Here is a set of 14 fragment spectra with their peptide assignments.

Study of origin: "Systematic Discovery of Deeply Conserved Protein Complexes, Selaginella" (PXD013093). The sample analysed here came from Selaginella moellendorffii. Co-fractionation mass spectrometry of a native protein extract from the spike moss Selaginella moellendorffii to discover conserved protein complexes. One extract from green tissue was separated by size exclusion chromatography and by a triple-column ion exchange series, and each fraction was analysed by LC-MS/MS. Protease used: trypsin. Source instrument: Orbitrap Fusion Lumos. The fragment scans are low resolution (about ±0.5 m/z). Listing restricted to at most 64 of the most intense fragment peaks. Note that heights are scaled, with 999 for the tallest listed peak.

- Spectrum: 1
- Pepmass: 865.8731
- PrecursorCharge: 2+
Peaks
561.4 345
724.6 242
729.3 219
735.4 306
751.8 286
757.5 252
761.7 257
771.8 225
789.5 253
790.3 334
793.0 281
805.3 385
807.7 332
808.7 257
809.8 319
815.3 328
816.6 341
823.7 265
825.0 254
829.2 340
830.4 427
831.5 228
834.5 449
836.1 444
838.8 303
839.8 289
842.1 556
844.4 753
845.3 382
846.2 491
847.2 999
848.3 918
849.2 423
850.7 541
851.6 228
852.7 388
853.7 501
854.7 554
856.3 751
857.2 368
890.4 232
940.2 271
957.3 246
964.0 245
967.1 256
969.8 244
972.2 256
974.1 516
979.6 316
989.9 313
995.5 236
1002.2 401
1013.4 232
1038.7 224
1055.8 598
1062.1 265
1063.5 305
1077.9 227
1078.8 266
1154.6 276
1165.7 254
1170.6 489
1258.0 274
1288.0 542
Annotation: y5 at 729.3; y8 at 1055.8; y9 at 1170.6; b4 at 561.4; b9 at 1165.7
Proposed sequence: (ac)-M(ox)EELDPTQYYNNR
How sure: 0.90

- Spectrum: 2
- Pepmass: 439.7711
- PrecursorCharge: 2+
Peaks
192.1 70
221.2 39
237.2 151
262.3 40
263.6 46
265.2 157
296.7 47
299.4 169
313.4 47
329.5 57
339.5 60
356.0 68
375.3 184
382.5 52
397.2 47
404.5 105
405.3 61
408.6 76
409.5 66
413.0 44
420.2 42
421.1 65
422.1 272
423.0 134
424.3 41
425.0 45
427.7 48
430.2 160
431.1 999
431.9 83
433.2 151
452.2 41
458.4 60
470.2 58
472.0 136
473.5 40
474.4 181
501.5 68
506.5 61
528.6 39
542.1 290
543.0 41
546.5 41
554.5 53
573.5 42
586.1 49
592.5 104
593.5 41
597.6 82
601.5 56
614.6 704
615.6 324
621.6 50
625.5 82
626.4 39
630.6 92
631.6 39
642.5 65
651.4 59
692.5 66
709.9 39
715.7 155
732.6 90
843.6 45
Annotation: y4 at 501.5; y5 at 614.6; y6 at 715.7; b2 at 265.2; b4 at 506.5; b6 at 732.6; y5-NH3 at 597.6; b5-H2O at 601.5; a2 at 237.2; precursor-H2O 2+ at 431.1; y5 isotope at 615.6
Proposed sequence: YTLQILK
How sure: 0.95

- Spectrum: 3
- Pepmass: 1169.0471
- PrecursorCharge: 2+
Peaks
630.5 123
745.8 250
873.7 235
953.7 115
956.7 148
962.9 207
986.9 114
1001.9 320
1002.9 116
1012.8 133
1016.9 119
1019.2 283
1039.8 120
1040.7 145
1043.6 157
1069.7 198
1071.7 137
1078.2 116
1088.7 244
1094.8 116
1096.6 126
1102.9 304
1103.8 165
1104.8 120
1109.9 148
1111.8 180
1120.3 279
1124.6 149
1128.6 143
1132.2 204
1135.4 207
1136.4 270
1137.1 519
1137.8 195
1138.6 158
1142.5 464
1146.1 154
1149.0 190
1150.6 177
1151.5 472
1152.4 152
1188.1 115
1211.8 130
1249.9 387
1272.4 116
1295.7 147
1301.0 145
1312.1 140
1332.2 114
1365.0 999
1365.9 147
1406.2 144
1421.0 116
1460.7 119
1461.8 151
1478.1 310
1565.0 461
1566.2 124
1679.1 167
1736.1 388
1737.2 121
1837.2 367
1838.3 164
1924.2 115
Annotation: y5 at 630.5; y6 at 745.8; y7 at 873.7; y8 at 1001.9; y9 at 1102.9; y10 at 1249.9; y11 at 1365.0; y12 at 1478.1; y13 at 1565.0; y14 at 1679.1; y15 at 1736.1; y16 at 1837.2; y17 at 1924.2; y17 2+ at 962.9; b11 at 1088.7; b10-NH3 at 956.7; b11-NH3 at 1071.7; y8 isotope at 1002.9; y9 isotope at 1103.8; y11 isotope at 1365.9; y13 isotope at 1566.2; y15 isotope at 1737.2; y16 isotope at 1838.3
Proposed sequence: EGNLSTGNSLDM(ox)TQQDEQLIK
How sure: 0.99

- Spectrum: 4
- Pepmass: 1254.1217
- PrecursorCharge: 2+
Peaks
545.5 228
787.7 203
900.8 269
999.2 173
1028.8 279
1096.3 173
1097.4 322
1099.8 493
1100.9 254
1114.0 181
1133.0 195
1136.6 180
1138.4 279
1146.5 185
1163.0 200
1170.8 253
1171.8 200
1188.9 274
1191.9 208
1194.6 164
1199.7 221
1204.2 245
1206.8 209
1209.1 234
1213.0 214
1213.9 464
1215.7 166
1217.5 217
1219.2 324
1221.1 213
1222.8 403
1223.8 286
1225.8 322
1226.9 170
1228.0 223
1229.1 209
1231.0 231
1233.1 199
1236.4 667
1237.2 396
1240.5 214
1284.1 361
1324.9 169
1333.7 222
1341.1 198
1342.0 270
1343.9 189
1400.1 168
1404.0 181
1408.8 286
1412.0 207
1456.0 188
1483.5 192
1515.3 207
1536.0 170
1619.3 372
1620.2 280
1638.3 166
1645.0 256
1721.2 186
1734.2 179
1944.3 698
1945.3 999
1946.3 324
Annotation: y5 at 545.5; y7 at 787.7; y8 at 900.8; y9 at 1028.8; y10 at 1099.8; y11 at 1213.0; y12 at 1341.1; y13 at 1456.0; y14 at 1619.3; y15 at 1734.2; y17 at 1944.3; b12 at 1408.8; b15 at 1721.2; y10 isotope at 1100.9; y14 isotope at 1620.2
Proposed sequence: M(ox)SSLEPIDYDQIAQLLEGLAER
How sure: 0.99

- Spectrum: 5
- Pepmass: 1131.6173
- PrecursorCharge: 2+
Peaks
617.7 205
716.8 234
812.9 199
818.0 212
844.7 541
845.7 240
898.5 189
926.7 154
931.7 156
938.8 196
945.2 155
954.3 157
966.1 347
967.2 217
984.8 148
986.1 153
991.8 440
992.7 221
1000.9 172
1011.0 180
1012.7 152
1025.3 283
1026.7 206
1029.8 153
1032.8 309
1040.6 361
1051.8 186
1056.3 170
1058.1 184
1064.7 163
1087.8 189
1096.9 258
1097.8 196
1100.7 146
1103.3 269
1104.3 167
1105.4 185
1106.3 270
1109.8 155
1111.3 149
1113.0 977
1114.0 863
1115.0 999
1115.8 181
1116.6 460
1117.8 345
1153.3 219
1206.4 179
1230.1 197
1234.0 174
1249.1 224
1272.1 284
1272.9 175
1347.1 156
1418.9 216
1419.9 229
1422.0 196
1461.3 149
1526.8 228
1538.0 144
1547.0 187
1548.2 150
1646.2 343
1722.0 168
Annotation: y5 at 617.7; y6 at 716.8; y8 at 844.7; y9 at 991.8; y11 at 1234.0; y12 at 1347.1; b10 at 1029.8; b12 at 1272.1; b13 at 1418.9; b15 at 1547.0; b16 at 1646.2; y10-NH3 at 1087.8; y9 isotope at 992.7; b13 isotope at 1419.9; b15 isotope at 1548.2
Proposed sequence: DSLLLSTDALEIFGAVLDTIR
How sure: 0.90

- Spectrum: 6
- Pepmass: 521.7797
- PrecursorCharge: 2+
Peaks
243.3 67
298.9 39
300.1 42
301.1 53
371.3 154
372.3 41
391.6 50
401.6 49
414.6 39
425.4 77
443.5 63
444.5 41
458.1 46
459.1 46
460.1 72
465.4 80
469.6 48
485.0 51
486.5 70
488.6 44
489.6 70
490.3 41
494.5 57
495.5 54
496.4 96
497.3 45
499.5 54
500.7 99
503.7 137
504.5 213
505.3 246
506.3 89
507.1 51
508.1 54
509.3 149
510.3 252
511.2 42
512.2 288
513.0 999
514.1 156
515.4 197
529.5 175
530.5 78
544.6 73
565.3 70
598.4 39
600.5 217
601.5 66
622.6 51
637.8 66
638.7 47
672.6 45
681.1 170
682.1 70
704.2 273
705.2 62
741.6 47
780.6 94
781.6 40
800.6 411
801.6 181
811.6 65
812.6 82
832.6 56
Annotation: y4 at 529.5; y5 at 600.5; y7 at 800.6; y8 2+ at 465.4; b2 at 243.3; b4 at 443.5; b4-H2O at 425.4; b5-H2O at 496.4; precursor-H2O 2+ at 513.0; y4 isotope at 530.5; y5 isotope at 601.5; y7 isotope at 801.6
Proposed sequence: IESIAPQER
How sure: 0.90

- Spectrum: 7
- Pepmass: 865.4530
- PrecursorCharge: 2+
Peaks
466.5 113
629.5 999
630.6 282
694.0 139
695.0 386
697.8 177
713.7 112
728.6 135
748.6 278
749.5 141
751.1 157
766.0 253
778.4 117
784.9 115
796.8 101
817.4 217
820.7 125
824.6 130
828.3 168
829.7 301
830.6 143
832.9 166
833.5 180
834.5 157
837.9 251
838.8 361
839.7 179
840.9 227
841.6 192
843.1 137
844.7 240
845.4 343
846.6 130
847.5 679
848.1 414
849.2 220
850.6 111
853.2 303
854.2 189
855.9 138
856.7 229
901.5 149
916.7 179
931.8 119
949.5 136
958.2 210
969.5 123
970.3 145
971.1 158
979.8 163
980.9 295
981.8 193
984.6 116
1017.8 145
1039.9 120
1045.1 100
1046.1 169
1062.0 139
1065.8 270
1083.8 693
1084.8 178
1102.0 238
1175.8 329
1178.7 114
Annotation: y5 at 629.5; y6 at 728.6; y7 at 829.7; y8 at 916.7; y9 at 1017.8; y11 at 1175.8; b8 at 713.7; b10 at 901.5; b11-H2O at 984.6; b12-H2O at 1083.8; precursor-H2O 2+ at 856.7; y5 isotope at 630.6; y7 isotope at 830.6; b12-H2O isotope at 1084.8
Proposed sequence: VAAALEGTTSTVPIEDR
How sure: 0.90

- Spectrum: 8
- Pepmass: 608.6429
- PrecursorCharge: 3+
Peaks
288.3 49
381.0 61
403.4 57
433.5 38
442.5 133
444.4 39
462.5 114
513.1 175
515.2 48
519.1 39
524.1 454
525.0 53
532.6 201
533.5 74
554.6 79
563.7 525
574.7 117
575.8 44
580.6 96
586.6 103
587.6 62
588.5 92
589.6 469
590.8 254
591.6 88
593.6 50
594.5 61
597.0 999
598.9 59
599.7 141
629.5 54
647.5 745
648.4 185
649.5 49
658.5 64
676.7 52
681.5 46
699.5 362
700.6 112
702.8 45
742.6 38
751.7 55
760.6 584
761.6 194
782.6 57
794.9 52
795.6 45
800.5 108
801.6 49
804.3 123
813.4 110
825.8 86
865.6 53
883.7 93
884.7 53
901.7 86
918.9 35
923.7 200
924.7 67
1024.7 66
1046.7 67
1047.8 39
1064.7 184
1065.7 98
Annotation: y2 at 288.3; y3 at 403.4; y5 at 647.5; y6 at 760.6; y6 2+ at 381.0; y7 at 923.7; y7 2+ at 462.5; y8 at 1024.7; y8 2+ at 513.1; y9 2+ at 563.7; y11 2+ at 676.7; b5 at 586.6; b6 at 699.5; b7 at 800.5; b8 at 901.7; b9 at 1064.7; b10 2+ at 589.6; b14 2+ at 825.8; y5-H2O at 629.5; y6-H2O at 742.6; y13-H2O 2+ at 804.3; b6-H2O at 681.5; b7-H2O at 782.6; b8-H2O at 883.7; b8-H2O 2+ at 442.5; b9-H2O at 1046.7; b9-H2O 2+ at 524.1; b10-H2O 2+ at 580.6; y5 isotope at 648.4; b6 isotope at 700.6; y6 isotope at 761.6; b7 isotope at 801.6; b8-H2O isotope at 884.7; y7 isotope at 924.7; b9-H2O isotope at 1047.8; b9 isotope at 1065.7
Proposed sequence: AQSWLLTTYLDEDLR
How sure: 0.99

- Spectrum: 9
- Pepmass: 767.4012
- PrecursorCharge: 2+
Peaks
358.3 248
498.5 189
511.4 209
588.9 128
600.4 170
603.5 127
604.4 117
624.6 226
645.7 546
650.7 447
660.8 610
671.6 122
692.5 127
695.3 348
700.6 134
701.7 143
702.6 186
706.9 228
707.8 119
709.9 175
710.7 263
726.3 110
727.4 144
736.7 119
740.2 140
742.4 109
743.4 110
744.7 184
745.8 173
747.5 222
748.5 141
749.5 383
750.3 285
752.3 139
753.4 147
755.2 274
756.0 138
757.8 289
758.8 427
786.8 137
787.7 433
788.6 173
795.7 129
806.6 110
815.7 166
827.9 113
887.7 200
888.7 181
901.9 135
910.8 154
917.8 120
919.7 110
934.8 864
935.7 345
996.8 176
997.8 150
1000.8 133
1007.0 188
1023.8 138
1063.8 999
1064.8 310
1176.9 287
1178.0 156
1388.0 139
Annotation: y4 at 511.4; y5 at 624.6; y6 at 787.7; y7 at 934.8; y8 at 1063.8; y9 at 1176.9; y10 2+ at 645.7; b3 at 358.3; b5 at 600.4; b6 at 747.5; b8 at 1023.8; precursor-H2O 2+ at 758.8; y6 isotope at 788.6; y7 isotope at 935.7; y8 isotope at 1064.8; y9 isotope at 1178.0
Proposed sequence: DELLEFYINHIK
How sure: 0.99

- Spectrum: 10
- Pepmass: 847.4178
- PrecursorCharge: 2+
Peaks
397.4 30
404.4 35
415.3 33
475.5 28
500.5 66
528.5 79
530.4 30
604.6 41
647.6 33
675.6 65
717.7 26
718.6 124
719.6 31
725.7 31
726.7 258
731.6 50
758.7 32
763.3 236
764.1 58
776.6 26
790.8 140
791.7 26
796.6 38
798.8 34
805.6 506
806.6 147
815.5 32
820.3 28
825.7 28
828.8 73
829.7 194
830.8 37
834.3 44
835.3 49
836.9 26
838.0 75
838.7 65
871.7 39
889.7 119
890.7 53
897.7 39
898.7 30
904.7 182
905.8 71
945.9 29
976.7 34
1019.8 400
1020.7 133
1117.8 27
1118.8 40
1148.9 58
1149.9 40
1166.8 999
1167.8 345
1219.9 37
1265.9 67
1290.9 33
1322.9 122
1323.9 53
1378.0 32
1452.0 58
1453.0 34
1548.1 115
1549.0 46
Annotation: y4 at 404.4; y5 at 475.5; y6 at 604.6; y7 at 718.6; y8 at 805.6; y9 at 904.7; y10 at 1019.8; y11 at 1166.8; y12 at 1265.9; y13 at 1322.9; y14 at 1452.0; y14 2+ at 726.7; b5 at 528.5; b6 at 675.6; b8 at 889.7; b9 at 976.7; b11 at 1219.9; b12 at 1290.9; b13 at 1378.0; b15 at 1548.1; b8-H2O at 871.7; a5 at 500.5; a6 at 647.6; y15 2+ or b7 at 790.8; y7 isotope at 719.6; y8 isotope at 806.6; b8 isotope at 890.7; y9 isotope at 905.8; y10 isotope at 1020.7; y11 isotope at 1167.8; y13 isotope at 1323.9; y14 isotope at 1453.0; b15 isotope at 1549.0
Proposed sequence: IEEGVFDVSNEASGIK
How sure: 0.99

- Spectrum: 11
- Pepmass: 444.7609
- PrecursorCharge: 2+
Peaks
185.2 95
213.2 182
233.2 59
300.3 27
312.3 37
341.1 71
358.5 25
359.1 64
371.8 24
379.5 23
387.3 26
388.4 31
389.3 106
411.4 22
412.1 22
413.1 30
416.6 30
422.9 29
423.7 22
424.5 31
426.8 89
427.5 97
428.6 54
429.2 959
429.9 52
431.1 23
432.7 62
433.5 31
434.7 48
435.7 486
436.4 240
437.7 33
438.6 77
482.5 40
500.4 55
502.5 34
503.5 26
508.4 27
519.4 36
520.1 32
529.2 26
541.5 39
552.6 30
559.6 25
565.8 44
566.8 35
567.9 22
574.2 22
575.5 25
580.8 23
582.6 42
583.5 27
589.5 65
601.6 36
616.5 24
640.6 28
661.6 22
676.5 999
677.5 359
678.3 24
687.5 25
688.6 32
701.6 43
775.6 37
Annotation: y3 at 389.3; y5 at 589.5; y6 at 676.5; y7 at 775.6; b2 at 213.2; b3 at 300.3; b4 at 387.3; b5 at 500.4; b5-H2O at 482.5; a2 at 185.2; precursor-H2O 2+ at 435.7; y6 isotope at 677.5
Proposed sequence: IVSSIVDR
How sure: 0.98

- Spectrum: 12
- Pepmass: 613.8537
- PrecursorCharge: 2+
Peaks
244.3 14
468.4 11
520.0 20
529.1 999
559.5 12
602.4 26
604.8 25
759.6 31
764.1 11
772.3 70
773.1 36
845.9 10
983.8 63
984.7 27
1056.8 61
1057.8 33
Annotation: y2 at 244.3; y5 at 559.5; y7 at 759.6; y10 at 1056.8; y10 2+ at 529.1; b5 at 468.4; b10 at 983.8; precursor-H2O 2+ at 604.8; b10 isotope at 984.7; y10 isotope at 1057.8
Proposed sequence: AVPSLSLSDIPK
How sure: 0.90

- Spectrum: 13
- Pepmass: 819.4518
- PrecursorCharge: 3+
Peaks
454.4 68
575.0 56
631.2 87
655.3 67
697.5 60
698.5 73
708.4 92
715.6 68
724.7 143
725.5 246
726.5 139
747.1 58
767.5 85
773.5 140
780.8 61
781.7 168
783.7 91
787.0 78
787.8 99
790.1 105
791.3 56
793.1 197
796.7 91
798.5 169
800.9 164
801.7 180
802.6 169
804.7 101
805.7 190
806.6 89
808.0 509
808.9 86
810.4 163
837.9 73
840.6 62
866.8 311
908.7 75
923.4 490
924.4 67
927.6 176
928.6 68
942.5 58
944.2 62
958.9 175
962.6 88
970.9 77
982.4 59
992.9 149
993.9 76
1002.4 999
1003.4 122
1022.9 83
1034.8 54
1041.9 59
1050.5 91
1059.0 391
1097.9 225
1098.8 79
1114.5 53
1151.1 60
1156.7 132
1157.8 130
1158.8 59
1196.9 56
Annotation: y7 at 840.6; y8 at 927.6; y10 at 1097.9; y11 at 1196.9; y17 2+ at 923.4; y18 2+ at 958.9; y19 2+ at 1002.4; y20 2+ at 1059.0; y22 3+ at 781.7; b4 at 454.4; b10 at 1034.8; b12 2+ at 631.2; y6-NH3 or b7-NH3 at 708.4; y6 or b7 at 725.5; y16 2+ or b17 2+ at 866.8; y8 isotope at 928.6; y10 isotope at 1098.8
Proposed sequence: NPEISALVPLLLVGISDPNEHTK
How sure: 0.99

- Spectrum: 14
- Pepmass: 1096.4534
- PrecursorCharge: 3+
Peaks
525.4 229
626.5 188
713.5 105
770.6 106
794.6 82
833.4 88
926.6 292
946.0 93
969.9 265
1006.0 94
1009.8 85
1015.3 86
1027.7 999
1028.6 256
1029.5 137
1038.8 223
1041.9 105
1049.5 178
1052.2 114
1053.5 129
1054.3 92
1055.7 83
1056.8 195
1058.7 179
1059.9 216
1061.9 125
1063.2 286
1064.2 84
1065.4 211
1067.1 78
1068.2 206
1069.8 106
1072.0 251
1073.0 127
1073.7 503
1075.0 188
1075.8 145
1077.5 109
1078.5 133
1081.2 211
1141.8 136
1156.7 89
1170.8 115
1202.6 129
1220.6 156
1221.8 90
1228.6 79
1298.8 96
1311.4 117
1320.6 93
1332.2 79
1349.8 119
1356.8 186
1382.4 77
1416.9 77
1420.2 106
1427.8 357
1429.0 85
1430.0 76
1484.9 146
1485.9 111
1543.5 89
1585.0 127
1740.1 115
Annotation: y4 at 525.4; y5 at 626.5; y11 at 1220.6; y12 at 1349.8; b11 at 1056.8; b13 at 1170.8; b15 at 1356.8; b16 at 1427.8; b17 at 1484.9; b20 at 1740.1; b31 2+ at 1382.4; y10-H2O at 1073.7; y11-H2O at 1202.6; y11 isotope at 1221.8; b16 isotope at 1429.0; b17 isotope at 1485.9
Proposed sequence: EAAPEDPASTSGGGEAGPSAGAAEEPPAEATPM(ox)DM(ox)
How sure: 0.90